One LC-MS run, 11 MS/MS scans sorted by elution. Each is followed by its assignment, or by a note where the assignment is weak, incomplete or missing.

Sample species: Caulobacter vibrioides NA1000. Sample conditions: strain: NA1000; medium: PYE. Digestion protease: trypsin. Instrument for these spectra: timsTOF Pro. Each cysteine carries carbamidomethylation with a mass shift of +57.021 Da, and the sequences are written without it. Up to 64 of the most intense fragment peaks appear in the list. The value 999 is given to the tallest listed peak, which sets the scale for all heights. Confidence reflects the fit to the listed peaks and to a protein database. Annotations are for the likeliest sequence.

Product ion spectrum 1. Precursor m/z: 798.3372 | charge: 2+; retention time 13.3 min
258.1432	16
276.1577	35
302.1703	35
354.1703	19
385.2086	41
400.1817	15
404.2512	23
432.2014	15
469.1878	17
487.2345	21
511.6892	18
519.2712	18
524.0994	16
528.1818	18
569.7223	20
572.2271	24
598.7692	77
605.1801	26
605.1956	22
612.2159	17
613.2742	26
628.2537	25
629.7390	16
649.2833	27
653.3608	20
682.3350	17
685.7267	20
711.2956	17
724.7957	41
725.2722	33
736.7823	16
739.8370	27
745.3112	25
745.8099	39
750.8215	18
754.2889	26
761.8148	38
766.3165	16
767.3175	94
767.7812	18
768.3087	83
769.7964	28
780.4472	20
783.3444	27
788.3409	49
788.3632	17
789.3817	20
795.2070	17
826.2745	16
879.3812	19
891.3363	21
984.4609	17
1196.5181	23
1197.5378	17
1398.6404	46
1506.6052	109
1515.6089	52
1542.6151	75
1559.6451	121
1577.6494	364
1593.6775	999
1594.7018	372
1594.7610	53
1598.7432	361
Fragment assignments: {"y2 +EK": 276.1577, "y3 +K": 404.2512, "y4 +D": 519.2712, "y5 +Y": 682.3350, "b12++": 725.2722, "y2-H2O": 258.1432, "y7-NH3": 891.3363, "b3-NH3": 354.1703, "b4-NH3": 469.1878}
Candidates:
1. QIEDTTSDYDKEK, carrying an aluminium ion in place of three protons (+23.958 Da) at an undetermined site [40%]
2. none of these [60%]
Neutral mass: 1594.660 Da

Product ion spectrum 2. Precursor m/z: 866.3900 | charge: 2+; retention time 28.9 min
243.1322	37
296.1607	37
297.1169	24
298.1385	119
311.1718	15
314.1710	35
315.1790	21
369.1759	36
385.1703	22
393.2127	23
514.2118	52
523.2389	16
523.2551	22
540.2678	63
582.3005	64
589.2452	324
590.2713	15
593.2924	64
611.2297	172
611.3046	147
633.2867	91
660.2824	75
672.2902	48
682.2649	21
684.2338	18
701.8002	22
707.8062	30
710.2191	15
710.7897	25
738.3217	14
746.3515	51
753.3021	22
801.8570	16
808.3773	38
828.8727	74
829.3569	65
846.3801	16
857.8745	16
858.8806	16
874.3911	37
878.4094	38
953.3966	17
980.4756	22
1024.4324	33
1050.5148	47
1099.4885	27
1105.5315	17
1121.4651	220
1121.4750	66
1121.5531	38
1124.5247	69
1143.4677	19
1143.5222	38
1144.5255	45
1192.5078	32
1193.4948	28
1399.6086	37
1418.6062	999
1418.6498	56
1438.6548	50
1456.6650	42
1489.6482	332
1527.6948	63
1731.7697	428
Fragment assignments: {"y6": 611.2297, "y7 +A": 682.2649, "y8 +A": 753.3021, "y10 +AE": 953.3966, "y11 +A": 1024.4324, "y12 +P": 1121.4750, "y13 +A": 1192.5078, "y15 +PE": 1418.6062, "y16 +A": 1489.6482, "b2 +EL": 243.1322, "b3 +A": 314.1710, "b5 +PE": 540.2678, "b6 +A": 611.3046, "b11": 1050.5148, "b12 +A": 1121.5531, "b15 +PE(na)S": 1456.6650, "b16 +A": 1527.6948, "b3-H2O": 296.1607, "b4-H2O": 393.2127, "b6-H2O": 593.2924, "b15-H2O": 1438.6548, "prec-NH3++": 857.8745, "prec": 1731.7697, "internal APE": 298.1385, "internal APAA": 311.1718, "internal APEA": 369.1759}
Candidates:
1. ELAPEAPAAEAAPESAEG + a sodium ion in place of a proton (+21.982 Da) (site open) [90%]
Neutral mass: 1730.765 Da

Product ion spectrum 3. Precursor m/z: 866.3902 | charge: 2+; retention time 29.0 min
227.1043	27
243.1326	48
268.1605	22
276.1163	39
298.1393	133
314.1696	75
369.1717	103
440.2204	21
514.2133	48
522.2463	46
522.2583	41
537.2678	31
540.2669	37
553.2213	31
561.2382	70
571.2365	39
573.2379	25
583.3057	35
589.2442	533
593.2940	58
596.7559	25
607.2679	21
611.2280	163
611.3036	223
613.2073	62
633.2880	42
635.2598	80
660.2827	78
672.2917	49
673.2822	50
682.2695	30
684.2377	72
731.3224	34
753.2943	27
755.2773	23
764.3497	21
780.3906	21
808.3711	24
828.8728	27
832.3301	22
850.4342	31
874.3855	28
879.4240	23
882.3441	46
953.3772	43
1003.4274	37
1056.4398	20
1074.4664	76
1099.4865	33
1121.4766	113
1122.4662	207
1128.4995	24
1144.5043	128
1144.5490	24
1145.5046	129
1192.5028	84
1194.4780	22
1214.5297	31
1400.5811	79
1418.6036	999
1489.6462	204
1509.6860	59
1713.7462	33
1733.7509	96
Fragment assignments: {"y3 +AEG": 276.1163, "y6 +PES": 589.2442, "y7 +A": 660.2827, "y8 +A": 731.3224, "y9 +E(na)": 882.3441, "y10 +A": 953.3772, "y12 +PA": 1121.4766, "y13 +A": 1192.5028, "y15 +PE": 1418.6036, "y16 +A": 1489.6462, "b2 +EL": 243.1326, "b3 +A": 314.1696, "b5 +PE": 540.2669, "b6 +A": 611.3036, "b9 +PAA": 850.4342, "y6-H2O": 571.2365, "y15-H2O": 1400.5811, "b5-H2O": 522.2583, "b6-H2O": 593.2940, "b16-H2O": 1509.6860, "a6": 583.3057, "internal PE": 227.1043, "internal APE": 298.1393, "internal PESAE": 514.2133, "internal PEAPAA": 537.2678}
Candidates:
1. ELAPEAPAAEAAPESAEG and a sodium ion in place of a proton (+21.982 Da), position not fixed by the fragments [90%]
Neutral mass: 1730.766 Da

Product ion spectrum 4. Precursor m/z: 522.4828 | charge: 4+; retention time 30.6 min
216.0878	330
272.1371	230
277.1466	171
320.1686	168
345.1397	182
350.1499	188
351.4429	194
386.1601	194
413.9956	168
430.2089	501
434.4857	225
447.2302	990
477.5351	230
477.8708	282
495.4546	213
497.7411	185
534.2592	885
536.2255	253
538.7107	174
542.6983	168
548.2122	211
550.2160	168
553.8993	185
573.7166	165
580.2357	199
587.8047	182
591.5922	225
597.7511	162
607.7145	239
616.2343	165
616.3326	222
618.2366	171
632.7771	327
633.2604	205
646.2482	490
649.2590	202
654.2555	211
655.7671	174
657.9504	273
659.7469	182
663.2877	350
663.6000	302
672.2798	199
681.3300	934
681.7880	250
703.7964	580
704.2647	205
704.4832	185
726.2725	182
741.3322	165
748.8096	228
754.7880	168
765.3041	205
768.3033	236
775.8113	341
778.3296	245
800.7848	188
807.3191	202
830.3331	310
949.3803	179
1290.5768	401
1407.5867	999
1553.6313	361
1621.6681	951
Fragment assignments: {"y4": 447.2302, "y5 +S": 534.2592, "y6 +F": 681.3300, "y10++": 573.7166, "y16++": 830.3331, "b15": 1553.6313, "y4-NH3": 430.2089}
Candidates:
1. VTNIGGDGLNPNTDFSQGSR + a calcium ion in place of two protons (+37.947 Da) (site open) [40%]
2. none of these [60%]
Neutral mass: 2085.902 Da

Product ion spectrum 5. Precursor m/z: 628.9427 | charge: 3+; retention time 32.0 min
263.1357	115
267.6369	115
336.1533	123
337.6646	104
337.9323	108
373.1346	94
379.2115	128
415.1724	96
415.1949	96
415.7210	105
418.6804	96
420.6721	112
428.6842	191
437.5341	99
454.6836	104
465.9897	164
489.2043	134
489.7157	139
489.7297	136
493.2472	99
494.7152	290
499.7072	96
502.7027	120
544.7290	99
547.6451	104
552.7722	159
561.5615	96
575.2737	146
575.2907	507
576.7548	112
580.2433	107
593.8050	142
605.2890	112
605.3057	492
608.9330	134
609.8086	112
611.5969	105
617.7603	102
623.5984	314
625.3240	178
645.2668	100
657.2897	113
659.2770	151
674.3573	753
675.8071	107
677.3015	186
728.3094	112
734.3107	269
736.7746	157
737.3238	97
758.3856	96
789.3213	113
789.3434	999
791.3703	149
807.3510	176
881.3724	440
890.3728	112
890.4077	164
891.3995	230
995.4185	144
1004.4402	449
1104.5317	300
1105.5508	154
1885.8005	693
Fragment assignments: {"y3 +FGR": 379.2115, "y5 +PE": 605.3057, "y6++ +S(-h2o)": 337.6646, "y7 +D": 789.3434, "y8 +T": 890.4077, "y9 +N": 1004.4402, "b4": 415.1949, "b6 +FD": 677.3015, "b7 +G": 734.3107, "b8 +F": 881.3724, "b9 +N": 995.4185, "y6-NH3": 657.2897, "b6-H2O": 659.2770, "b9-H2O++": 489.2043}
Candidates:
1. GKNDFDGFNTDS(-h2o)PEFGR [75%]
2. GKNDFDGFNTD(-h2o)SPEFGR [10%]
3. GKNDFDGFNT(-h2o)DSPEFGR [5%]
Same sequence; the site is what is uncertain.
Neutral mass: 1883.806 Da

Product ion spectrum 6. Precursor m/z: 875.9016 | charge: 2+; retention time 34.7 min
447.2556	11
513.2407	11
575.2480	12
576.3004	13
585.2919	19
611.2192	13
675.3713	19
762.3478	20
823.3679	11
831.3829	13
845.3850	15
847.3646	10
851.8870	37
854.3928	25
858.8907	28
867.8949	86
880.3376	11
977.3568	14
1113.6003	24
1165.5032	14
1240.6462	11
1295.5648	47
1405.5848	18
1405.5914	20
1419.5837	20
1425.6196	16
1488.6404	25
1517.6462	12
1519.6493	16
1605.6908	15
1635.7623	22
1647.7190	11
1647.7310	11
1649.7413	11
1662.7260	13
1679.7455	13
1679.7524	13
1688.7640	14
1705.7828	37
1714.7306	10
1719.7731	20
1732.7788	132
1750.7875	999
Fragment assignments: {"y4": 447.2556, "y5 +E": 576.3004, "y6 +V": 675.3713, "y10": 1113.6003, "y15": 1635.7623, "b9": 977.3568, "b14": 1517.6462, "y13-H2O": 1405.5914, "prec": 1750.7875}
Candidates:
1. DLVEGAPQNVVENVSK plus an iron(III) ion in place of three protons (+52.911 Da), site not determined [40%]
2. none of these [60%]
Neutral mass: 1749.789 Da

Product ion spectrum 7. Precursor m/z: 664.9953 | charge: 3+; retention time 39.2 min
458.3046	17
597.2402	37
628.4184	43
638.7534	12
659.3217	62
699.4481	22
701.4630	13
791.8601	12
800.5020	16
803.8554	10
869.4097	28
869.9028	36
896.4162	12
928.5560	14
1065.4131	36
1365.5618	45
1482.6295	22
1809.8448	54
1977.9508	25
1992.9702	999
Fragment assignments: {"y4": 458.3046, "y6 +GI": 628.4184, "y7 +A": 699.4481, "y8 +T": 800.5020, "y9 +Q": 928.5560, "y14": 1482.6295, "y17++ +GVV": 869.4097, "b11": 1065.4131, "b14 +QTA": 1365.5618, "y18-NH3++": 896.4162, "prec-NH3+++": 659.3217, "prec": 1992.9702}
Candidates:
1. ALAGVVGDNDDQTAGIAIVR plus a potassium ion in place of a proton (+37.956 Da), site not determined [40%]
2. none of these [60%]
Neutral mass: 1991.964 Da

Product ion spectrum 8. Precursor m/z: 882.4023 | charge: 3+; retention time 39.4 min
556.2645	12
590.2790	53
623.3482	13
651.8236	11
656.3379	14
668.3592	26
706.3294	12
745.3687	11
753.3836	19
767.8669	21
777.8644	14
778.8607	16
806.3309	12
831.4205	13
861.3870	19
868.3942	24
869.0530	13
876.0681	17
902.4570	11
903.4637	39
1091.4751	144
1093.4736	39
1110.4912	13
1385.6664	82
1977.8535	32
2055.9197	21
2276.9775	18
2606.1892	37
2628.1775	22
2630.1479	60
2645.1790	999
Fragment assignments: none made
Candidates: no peptide assigned
Neutral mass: 2644.185 Da

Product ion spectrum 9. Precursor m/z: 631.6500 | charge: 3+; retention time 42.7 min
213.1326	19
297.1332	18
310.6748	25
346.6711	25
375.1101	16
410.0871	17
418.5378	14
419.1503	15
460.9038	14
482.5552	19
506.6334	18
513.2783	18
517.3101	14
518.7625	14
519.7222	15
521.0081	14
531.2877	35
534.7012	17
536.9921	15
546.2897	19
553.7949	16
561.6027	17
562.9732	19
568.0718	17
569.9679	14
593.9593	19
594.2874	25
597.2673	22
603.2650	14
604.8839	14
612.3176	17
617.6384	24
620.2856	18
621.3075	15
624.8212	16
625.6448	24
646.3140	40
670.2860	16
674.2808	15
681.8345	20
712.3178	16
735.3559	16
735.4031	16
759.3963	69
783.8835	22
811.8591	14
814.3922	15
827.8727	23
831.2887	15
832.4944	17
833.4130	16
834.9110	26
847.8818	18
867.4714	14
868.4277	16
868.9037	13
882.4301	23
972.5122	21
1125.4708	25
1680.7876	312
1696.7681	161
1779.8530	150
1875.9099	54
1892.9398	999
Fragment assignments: {"y5": 531.2877, "y6 +D": 646.3140, "y7 +L": 759.3963, "y9 +NV": 972.5122, "y14++": 783.8835, "y16 +GG": 1680.7876, "y17 +V": 1779.8530, "y17+++": 593.9593, "y5-H2O": 513.2783, "prec-H2O+++": 625.6448, "prec": 1892.9398}
Candidates:
1. IVGGVLDQTNVLDEAGVR, carrying a calcium ion in place of two protons (+37.947 Da) at an undetermined site [40%]
2. none of these [60%]
Neutral mass: 1891.928 Da

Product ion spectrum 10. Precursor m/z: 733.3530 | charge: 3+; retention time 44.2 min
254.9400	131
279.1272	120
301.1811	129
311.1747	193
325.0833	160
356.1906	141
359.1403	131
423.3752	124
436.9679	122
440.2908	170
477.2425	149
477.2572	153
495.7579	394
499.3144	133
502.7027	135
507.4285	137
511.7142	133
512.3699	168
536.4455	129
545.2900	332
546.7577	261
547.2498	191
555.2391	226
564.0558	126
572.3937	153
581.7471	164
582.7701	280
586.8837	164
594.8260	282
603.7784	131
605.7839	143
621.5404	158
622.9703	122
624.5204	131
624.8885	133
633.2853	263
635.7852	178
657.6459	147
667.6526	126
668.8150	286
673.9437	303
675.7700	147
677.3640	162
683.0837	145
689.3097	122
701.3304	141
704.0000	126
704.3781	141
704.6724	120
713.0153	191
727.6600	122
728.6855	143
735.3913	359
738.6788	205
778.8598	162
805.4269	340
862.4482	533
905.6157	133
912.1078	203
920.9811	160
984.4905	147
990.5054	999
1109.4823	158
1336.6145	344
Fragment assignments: {"y6": 677.3640, "y8 +AG": 805.4269, "y9 +G": 862.4482, "y11 +GA": 990.5054, "y11++": 495.7579, "y12++ +V": 545.2900, "y13++ +V": 594.8260, "b12": 1109.4823, "b15 +VGA": 1336.6145}
Candidates:
1. NDQGTGTAIGAVVGAGAGSLIGCK + an aluminium ion in place of three protons (+23.958 Da) (site open) [40%]
2. none of these [60%]
Neutral mass: 2197.037 Da

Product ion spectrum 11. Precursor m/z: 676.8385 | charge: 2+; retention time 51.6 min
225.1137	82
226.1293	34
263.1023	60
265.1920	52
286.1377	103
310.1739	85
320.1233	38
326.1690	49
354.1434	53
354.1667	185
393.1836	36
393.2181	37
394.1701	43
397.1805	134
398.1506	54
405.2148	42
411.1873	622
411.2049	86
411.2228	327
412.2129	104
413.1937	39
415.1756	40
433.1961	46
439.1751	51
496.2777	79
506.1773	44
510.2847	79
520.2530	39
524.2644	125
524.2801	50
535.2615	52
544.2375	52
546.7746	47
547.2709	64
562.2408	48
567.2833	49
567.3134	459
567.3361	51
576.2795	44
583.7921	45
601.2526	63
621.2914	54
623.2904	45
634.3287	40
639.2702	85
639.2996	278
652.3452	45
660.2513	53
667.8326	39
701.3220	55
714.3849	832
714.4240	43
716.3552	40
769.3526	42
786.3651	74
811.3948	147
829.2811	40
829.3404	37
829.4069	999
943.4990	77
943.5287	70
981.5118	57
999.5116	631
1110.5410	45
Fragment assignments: {"y2 +YK": 310.1739, "y3 +T": 411.2228, "y4 +V": 510.2847, "y5 +G": 567.3134, "y6 +F": 714.3849, "y7 +D": 829.4069, "y9 +GL": 999.5116, "y10 +E(-h2o)": 1110.5410, "b3 +ELE(-h2o)": 354.1667, "b4 +G": 411.1873, "b5 +L": 524.2644, "b6 +D": 639.2996, "b7 +F": 786.3651, "y3-H2O": 393.2181, "y7-H2O": 811.3948, "y9-H2O": 981.5118, "y10-H2O++": 546.7746, "y10-NH3++": 547.2709, "b6-H2O": 621.2914, "a3": 326.1690, "a5": 496.2777, "prec-H2O++": 667.8326, "internal DF": 263.1023, "internal GLD": 286.1377, "internal DFG": 320.1233, "internal FGVT": 405.2148}
Candidates:
1. ELE(-h2o)GLDFGVTYK [50%]
2. E(-h2o)LEGLDFGVTYK [40%]
Same sequence; the site is what is uncertain.
Neutral mass: 1351.662 Da